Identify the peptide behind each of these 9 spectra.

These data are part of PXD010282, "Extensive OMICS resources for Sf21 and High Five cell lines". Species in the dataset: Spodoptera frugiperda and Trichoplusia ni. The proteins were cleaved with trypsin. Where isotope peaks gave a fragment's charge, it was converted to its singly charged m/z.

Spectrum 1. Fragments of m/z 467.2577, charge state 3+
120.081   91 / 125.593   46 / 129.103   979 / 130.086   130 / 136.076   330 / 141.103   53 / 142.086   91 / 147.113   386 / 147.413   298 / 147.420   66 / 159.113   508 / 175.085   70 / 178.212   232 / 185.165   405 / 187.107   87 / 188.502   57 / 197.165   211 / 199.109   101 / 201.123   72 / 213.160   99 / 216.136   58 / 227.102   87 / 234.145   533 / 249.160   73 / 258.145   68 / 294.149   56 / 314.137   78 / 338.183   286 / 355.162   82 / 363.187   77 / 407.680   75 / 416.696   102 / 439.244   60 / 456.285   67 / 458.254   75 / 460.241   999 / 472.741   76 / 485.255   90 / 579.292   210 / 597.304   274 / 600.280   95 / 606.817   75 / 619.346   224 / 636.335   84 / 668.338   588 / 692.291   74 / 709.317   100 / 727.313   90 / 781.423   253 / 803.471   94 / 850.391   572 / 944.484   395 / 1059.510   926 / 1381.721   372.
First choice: KLVDYLAHPESK
How sure: confident
Next best: none
PTMs: none
Calculated mass: 1398.7507 Da
Neutral mass: 1398.751 Da
Fragment matches: 460.241 [y4], 129.103 [y1-H2O], 1059.510 [y9], 668.338 [y6], 234.145 [y2], 185.165 [LV-CO internal], 944.484 [y8], 147.113 [y1], 136.076 [Y immonium], 597.304 [y5], 781.423 [y7], 619.346 [b5], 579.292 [y5-H2O], 130.086 [y1-NH3], 199.109 [PE-CO internal], 213.160 [LV internal], 803.471 [b7], 485.255 [YLAH internal], 227.102 [PE internal], 636.335 [y11(2+)], 314.137 [PES internal], 363.187 [y3], 472.741 [y8(2+)], 456.285 [b4], 216.136 [y2-H2O]

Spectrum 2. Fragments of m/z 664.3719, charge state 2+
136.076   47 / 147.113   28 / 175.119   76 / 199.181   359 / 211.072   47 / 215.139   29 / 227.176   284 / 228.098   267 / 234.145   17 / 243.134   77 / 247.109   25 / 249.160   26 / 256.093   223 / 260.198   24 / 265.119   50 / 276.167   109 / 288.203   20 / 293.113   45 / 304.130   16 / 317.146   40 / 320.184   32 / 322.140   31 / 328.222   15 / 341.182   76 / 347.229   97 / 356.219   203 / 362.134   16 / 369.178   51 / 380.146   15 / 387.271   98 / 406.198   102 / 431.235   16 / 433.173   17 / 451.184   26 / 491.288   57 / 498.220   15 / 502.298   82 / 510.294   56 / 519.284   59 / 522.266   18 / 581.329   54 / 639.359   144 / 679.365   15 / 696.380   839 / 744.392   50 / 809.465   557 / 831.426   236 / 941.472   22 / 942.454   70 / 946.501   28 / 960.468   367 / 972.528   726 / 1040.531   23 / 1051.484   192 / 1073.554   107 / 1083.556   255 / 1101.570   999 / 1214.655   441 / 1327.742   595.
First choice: ILEYLGHDVLR
How sure: confident
Next best: none
PTMs: none
Calculated mass: 1326.7296 Da
Protein: Probable arginine--tRNA ligase, cytoplasmic (LOC113497820, A0A7E5VYG1)
Neutral mass: 1326.729 Da
Fragment matches: 1101.570 [y9], 696.380 [y6], 972.528 [y8], 1327.742 [precursor], 809.465 [y7], 1214.655 [y10], 199.181 [a2], 227.176 [b2], 1083.556 [y9-H2O], 356.219 [b3], 639.359 [y5], 406.198 [LEY internal], 387.271 [y3], 502.298 [y4], 243.134 [LE internal], 175.119 [y1], 519.284 [b4], 491.288 [a4], 265.119 [EY-CO internal], 136.076 [Y immonium], 293.113 [EY internal], 320.184 [y5(2+)], 215.139 [LE-CO internal], 941.472 [b8], 288.203 [y2], 328.222 [a3]

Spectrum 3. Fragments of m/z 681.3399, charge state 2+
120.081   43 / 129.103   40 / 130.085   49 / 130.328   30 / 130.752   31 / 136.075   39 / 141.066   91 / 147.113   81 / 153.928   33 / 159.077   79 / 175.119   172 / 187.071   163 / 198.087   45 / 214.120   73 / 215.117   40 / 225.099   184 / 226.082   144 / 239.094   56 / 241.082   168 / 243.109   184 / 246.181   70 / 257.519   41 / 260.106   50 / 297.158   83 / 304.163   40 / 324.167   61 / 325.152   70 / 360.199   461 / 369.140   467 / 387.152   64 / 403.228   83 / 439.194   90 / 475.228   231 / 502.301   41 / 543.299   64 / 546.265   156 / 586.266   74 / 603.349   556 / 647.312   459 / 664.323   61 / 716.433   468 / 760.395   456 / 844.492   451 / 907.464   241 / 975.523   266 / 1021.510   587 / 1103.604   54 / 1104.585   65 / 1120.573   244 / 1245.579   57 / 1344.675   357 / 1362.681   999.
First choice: EEQMQITVVER
How sure: confident
Next best: none
PTMs: none
Calculated mass: 1360.6657 Da
Protein: Flotillin-1 isoform X1 (LOC113493963, A0A7E5VHP3)
Neutral mass: 1360.665 Da
Fragment matches: 603.349 [y5], 716.433 [y6], 369.140 [b3-H2O], 844.492 [y7], 975.523 [y8], 175.119 [y1], 241.082 [b2-H2O], 403.228 [y3], 543.299 [y9-H2O(2+)], 387.152 [b3], 1103.604 [y9], 502.301 [y4], 304.163 [y2]

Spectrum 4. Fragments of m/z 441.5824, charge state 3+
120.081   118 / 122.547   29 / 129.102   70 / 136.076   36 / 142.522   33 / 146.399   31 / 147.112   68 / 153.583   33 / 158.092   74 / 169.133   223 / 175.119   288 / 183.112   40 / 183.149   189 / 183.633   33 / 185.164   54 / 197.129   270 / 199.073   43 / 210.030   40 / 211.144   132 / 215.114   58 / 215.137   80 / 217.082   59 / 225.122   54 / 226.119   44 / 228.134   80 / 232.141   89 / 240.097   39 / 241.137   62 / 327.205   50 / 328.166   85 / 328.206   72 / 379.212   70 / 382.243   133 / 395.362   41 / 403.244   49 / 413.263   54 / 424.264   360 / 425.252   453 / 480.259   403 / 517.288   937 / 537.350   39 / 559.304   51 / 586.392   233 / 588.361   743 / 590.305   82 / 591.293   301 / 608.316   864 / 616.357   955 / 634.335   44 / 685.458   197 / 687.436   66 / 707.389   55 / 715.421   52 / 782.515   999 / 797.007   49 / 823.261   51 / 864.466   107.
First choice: RFVNVVQTFGR
How sure: confident
Next best: none
PTMs: none
Calculated mass: 1321.7255 Da
Neutral mass: 1321.725 Da
Fragment matches: 616.357 [b5], 517.288 [b4], 608.316 [y5], 588.361 [a5], 480.259 [y4], 591.293 [y5-NH3], 175.119 [y1], 120.081 [F immonium], 232.141 [y2], 590.305 [y5-H2O], 228.134 [VQ internal], 158.092 [y1-NH3], 379.212 [y3], 687.436 [a6], 215.114 [y2-NH3], 707.389 [y6], 715.421 [b6], 327.205 [VVQ internal], 403.244 [b3]

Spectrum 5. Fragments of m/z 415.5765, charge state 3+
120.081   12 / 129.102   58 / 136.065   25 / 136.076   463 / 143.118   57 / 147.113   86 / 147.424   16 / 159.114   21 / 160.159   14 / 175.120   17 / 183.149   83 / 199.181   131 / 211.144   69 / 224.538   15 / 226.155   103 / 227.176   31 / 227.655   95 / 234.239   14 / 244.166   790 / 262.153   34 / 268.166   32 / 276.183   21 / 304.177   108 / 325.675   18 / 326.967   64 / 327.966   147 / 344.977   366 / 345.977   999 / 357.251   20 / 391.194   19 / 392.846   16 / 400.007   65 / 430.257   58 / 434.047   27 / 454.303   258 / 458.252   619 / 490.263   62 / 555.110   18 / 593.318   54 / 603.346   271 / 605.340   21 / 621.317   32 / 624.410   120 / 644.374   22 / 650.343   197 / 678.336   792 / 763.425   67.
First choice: RFPGYGLPLPK
How sure: confident
Next best: none
PTMs: none
Calculated mass: 1243.7077 Da
Neutral mass: 1243.708 Da
Fragment matches: 678.336 [b6], 244.166 [y2], 458.252 [b4], 136.076 [Y immonium], 454.303 [y4], 650.343 [a6], 624.410 [y6], 304.177 [b2], 226.155 [y2-H2O], 227.655 [y4(2+)], 147.113 [y1], 183.149 [LP-CO internal], 211.144 [LP internal], 430.257 [a4], 129.102 [y1-H2O], 593.318 [a5], 268.166 [GLP internal], 621.317 [b5], 276.183 [a2], 357.251 [y3], 120.081 [F immonium]

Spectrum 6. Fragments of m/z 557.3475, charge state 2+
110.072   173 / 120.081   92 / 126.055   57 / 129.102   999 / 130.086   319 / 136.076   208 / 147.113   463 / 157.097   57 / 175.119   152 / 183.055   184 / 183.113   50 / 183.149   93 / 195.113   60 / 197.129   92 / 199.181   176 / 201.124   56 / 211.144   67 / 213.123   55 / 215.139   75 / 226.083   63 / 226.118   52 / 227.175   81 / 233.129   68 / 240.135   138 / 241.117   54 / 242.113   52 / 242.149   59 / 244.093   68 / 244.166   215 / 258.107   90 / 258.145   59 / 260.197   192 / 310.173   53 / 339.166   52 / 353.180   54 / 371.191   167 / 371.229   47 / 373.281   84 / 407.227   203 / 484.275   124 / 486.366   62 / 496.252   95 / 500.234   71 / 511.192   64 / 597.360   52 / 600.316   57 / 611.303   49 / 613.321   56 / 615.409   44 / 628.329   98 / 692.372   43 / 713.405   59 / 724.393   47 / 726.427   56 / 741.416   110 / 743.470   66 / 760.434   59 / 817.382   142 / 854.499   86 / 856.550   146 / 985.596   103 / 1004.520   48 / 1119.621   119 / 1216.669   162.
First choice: KEIQELLLK
How sure: confident
Next best: none
PTMs: none
Calculated mass: 1112.6805 Da
Neutral mass: 1112.680 Da
Fragment matches: 129.102 [y1-H2O], 147.113 [y1], 130.086 [y1-NH3], 260.197 [y2], 371.191 [EIQ internal], 856.550 [y7], 240.135 [b2-H2O], 484.275 [IQEL internal], 741.416 [b6], 985.596 [y8], 628.329 [b5], 854.499 [b7], 373.281 [y3], 500.234 [EIQE internal], 743.470 [y6], 486.366 [y4], 258.145 [b2], 353.180 [EIQ-H2O internal], 241.117 [b2-NH3], 611.303 [b5-NH3], 371.229 [b3], 724.393 [b6-NH3], 615.409 [y5]

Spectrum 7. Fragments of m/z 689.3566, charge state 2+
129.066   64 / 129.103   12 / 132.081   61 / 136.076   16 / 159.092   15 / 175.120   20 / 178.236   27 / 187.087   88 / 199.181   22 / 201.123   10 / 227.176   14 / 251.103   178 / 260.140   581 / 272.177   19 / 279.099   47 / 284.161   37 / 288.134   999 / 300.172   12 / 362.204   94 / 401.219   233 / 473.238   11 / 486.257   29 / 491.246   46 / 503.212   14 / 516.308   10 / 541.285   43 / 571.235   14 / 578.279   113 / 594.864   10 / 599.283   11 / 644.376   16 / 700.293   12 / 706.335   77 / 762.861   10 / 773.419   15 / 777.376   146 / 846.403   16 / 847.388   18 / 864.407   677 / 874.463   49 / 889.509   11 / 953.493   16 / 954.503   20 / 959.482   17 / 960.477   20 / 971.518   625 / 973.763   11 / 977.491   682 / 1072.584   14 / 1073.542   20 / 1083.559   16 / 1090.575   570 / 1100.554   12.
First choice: TWIISAQSESQK
How sure: confident
Next best: none
PTMs: none
Calculated mass: 1376.6936 Da
Protein: Evolutionarily conserved signaling intermediate in Toll pathway, mitochondrial (LOC113491936, A0A7E5V9I9)
Neutral mass: 1376.699 Da
Fragment matches: 288.134 [b2], 977.491 [y9], 864.407 [y8], 260.140 [a2], 1090.575 [y10], 401.219 [b3], 777.376 [y7], 578.279 [y5], 362.204 [y3], 706.335 [y6], 491.246 [y4], 199.181 [II-CO internal], 1073.542 [y10-NH3], 272.177 [WI-CO internal], 847.388 [y8-NH3], 959.482 [y9-H2O], 846.403 [y8-H2O], 159.092 [W immonium], 227.176 [II internal], 300.172 [WI internal], 129.103 [y1-H2O], 473.238 [y4-H2O], 201.123 [IS internal]

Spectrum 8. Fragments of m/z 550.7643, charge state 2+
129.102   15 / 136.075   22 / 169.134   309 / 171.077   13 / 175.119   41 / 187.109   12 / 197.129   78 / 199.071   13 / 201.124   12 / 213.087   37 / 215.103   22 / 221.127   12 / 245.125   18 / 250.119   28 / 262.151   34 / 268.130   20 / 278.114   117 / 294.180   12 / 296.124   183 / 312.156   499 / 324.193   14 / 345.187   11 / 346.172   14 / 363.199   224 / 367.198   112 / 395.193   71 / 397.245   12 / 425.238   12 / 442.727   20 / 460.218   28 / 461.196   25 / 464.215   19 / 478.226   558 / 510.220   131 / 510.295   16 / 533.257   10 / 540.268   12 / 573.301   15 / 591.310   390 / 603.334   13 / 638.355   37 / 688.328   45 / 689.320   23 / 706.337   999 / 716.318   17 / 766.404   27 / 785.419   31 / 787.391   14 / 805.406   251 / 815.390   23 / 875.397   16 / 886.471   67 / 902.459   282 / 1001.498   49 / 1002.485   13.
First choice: (pyro)-QSPVDIDTSR
How sure: confident
Next best: none
PTMs: cyclisation to pyroglutamate on the N-terminus
Calculated mass: 1099.5146 Da
Neutral mass: 1099.514 Da
Fragment matches: 706.337 [y6], 478.226 [y4], 312.156 [PVD internal], 591.310 [y5], 169.134 [PV-CO internal], 902.459 [y8], 805.406 [y7], 363.199 [y3], 296.124 [b3], 510.220 [b5], 278.114 [b3-H2O], 367.198 [a4], 197.129 [PV internal], 395.193 [b4], 688.328 [y6-H2O], 175.119 [y1], 262.151 [y2], 460.218 [y4-H2O], 461.196 [y4-NH3], 215.103 [VD internal], 442.727 [y8-H2O(2+)], 268.130 [a3], 245.125 [y2-NH3], 573.301 [y5-H2O], 787.391 [y7-H2O], 346.172 [y3-NH3], 171.077 [a2], 199.071 [b2], 540.268 [PVDID internal], 187.109 [VD-CO internal], 425.238 [PVDI internal], 345.187 [y3-H2O]

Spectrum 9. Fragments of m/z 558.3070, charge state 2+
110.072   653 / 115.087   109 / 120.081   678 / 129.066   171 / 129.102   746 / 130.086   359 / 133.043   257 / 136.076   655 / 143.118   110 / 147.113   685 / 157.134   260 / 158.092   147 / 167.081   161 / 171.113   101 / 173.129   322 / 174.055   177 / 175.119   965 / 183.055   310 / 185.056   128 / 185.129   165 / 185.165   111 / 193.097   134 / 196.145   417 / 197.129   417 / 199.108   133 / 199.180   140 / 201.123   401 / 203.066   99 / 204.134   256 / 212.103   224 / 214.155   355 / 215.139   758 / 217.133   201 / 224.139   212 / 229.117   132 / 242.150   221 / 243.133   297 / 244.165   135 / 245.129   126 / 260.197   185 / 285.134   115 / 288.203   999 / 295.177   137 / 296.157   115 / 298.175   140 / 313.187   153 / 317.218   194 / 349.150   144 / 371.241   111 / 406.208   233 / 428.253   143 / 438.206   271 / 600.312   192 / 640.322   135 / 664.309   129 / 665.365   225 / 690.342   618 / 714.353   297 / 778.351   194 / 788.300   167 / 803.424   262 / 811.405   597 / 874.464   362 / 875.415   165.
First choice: QLALGTEDLR
How sure: confident
Next best: none
PTMs: none
Calculated mass: 1114.5982 Da
Neutral mass: 1114.599 Da
Fragment matches: 288.203 [y2], 175.119 [y1], 690.342 [y6], 874.464 [y8], 214.155 [a2], 803.424 [y7], 242.150 [b2], 224.139 [b2-H2O], 313.187 [b3], 158.092 [y1-NH3], 295.177 [b3-H2O]